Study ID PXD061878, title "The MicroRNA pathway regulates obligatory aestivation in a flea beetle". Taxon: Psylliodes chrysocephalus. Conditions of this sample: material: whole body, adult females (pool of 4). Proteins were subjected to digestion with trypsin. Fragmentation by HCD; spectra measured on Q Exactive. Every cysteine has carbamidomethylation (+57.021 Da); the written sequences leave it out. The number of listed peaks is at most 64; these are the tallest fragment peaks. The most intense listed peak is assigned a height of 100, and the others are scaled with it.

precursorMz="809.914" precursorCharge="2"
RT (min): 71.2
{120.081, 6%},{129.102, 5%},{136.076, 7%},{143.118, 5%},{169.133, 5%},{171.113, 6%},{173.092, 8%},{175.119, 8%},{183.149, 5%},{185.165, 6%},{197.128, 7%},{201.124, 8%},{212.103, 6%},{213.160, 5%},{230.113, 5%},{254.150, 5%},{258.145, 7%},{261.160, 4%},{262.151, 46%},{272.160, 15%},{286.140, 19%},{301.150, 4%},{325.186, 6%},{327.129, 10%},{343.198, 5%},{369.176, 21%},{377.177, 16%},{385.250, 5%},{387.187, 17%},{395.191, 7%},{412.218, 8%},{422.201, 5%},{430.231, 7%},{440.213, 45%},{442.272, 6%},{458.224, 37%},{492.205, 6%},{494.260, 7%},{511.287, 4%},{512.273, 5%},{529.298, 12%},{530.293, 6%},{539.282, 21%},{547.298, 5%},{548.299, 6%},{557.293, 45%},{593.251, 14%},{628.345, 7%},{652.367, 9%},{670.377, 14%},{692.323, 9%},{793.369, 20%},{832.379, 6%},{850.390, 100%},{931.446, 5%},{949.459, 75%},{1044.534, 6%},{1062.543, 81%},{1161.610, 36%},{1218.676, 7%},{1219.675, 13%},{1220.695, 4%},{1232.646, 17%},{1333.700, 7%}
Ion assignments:
143.12,internal GL-28
171.11,internal GL
173.09,internal TA
175.12,y1
185.17,internal VI-28
201.12,internal TV
213.16,internal VI
254.15,internal GLT-18
258.15,a3
262.15,y2
272.16,internal GLT
286.14,b3
343.20,internal GLTA
369.18,b4-18
377.18,y3
387.19,b4
430.23,a5
440.21,b5-18
458.22,b5
492.21,y4
529.30,a6
539.28,b6-18
557.29,b6
593.25,y5
652.37,b7-18
670.38,b7
692.32,y6
793.37,y7
832.38,y8-18
850.39,y8
931.45,y9-18
949.46,y9
1044.53,y10-18
1062.54,y10
1161.61,y11
1232.65,y12
1333.70,y13
Possible sequences:
1. DGLTAVIVGTVTDDSR 0.99
Molecular formula: C67H115N19O27
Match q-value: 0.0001
Observed mass: 1617.813 Da
Stretches of unproven order: D1-L3